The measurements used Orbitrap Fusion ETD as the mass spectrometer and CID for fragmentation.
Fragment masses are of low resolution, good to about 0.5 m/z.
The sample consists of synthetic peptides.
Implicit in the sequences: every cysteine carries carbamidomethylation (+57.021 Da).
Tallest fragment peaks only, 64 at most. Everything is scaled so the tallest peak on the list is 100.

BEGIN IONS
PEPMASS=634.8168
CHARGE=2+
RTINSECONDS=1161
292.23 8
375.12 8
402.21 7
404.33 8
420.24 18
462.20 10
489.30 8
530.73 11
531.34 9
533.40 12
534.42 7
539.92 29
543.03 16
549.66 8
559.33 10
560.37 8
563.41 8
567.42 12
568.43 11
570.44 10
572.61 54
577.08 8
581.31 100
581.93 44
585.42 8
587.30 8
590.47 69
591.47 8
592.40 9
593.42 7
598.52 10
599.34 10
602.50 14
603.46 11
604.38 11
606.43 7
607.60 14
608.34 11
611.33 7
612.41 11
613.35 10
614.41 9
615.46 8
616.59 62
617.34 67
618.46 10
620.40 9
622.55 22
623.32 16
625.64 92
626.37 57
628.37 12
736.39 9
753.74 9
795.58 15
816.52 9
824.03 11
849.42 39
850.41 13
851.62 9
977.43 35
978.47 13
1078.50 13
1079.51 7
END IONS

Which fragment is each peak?
625.64 (parent-H2O^2), 590.47 (b(12)^2), 849.42 (b(9)), 977.43 (b(10)), 539.92 (b(11)^2), 420.24 (y(4)), 978.47 (b(10) M+1), 1078.50 (b(11)), 850.41 (b(9) M+1), 533.40 (y(5)), 604.38 (y(6)), 736.39 (b(8)), 292.23 (y(3)), 587.30 (y(6)-NH3), 489.30 (b(10)^2), 375.12 (b(4)-H2O), 1079.51 (b(11) M+1), 402.21 (y(4)-H2O)

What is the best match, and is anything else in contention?
HSPAGSQALQTTA
Match probability: 0.99